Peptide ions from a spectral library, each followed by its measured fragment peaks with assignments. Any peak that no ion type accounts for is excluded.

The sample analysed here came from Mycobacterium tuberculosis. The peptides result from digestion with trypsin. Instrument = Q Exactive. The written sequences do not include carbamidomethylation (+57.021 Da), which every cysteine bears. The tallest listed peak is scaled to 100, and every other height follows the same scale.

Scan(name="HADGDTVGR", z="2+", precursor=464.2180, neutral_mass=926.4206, mzs=[175.118,181.109,209.103,432.263,604.293,719.338,790.353], intensities=[60,96,80,49,59,56,100], ann=["y(1)","a(2)","b(2)","y(4)","y(6)","y(7)","y(8)"])
Confidence in the match: 0.99